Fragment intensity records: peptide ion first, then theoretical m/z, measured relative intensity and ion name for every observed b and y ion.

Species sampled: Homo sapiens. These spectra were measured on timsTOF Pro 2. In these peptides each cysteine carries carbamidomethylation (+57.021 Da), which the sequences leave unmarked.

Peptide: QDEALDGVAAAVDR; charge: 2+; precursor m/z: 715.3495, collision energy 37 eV
531.289; 363 (y5) | 602.326; 765 (y6) | 672.284; 313 (b6) | 758.416; 452 (y8) | 873.442; 999 (y9)
986.527; 358 (y10) | 1186.606; 50 (y12)

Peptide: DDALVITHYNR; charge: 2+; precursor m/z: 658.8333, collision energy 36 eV
302.098; 861 (b3) | 415.182; 590 (b4) | 452.225; 338 (y3) | 514.251; 123 (b5) | 589.284; 143 (y4)
690.332; 999 (y5) | 728.383; 295 (b7) | 803.416; 790 (y6) | 902.484; 653 (y7) | 1015.568; 177 (y8)
1086.605; 175 (y9)

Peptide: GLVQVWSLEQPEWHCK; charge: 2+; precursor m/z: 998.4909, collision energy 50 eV
270.181; 879 (b3) | 398.240; 656 (b4) | 444.202; 177 (y3) | 497.308; 650 (b5) | 630.282; 401 (y4)
683.388; 338 (b6) | 770.420; 453 (b7) | 856.377; 198 (y6) | 883.504; 338 (b8) | 984.436; 270 (y7)
1012.546; 328 (b9) | 1113.478; 203 (y8) | 1226.562; 999 (y9) | 1313.594; 390 (y10)

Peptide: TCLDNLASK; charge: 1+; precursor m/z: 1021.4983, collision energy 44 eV
418.266; 619 (y4) | 490.197; 689 (b4) | 532.309; 999 (y5) | 717.324; 596 (b6) | 875.393; 534 (b8)

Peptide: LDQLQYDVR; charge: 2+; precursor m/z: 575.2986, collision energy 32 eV
274.187; 813 (y2) | 357.177; 338 (b3) | 389.214; 403 (y3) | 552.278; 156 (y4) | 680.336; 999 (y5)
793.420; 323 (y6) | 876.410; 232 (b7) | 921.479; 851 (y7) | 1036.506; 140 (y8)

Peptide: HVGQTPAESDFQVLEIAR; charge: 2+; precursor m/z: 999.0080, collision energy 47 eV
422.215; 867 (b4) | 523.262; 999 (b5) | 620.315; 595 (b6) | 691.352; 495 (b7) | 828.494; 322 (y7)
975.562; 619 (y8) | 1177.621; 908 (y10) | 1474.754; 759 (y13)

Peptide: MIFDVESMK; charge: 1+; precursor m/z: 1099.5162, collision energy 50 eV
494.228; 884 (y4) | 507.227; 565 (b4) | 593.296; 950 (y5) | 606.296; 786 (b5) | 708.323; 999 (y6)

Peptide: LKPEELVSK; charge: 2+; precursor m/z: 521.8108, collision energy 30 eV
333.213; 311 (y3) | 446.297; 116 (y4) | 575.340; 335 (y5) | 597.324; 214 (b5) | 704.383; 251 (y6)
710.408; 353 (b6) | 801.435; 999 (y7) | 929.530; 720 (y8)

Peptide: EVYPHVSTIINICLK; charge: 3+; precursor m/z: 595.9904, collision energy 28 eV
420.228; 611 (y3) | 533.312; 388 (y4) | 626.293; 232 (b5) | 647.354; 999 (y5) | 649.368; 624 (y11(2+))
725.362; 282 (b6) | 760.439; 986 (y6) | 779.427; 367 (y13(2+)) | 828.961; 544 (y14(2+)) | 873.523; 460 (y7)
913.441; 447 (b8) | 974.570; 544 (y8) | 1026.526; 316 (b9) | 1061.602; 143 (y9)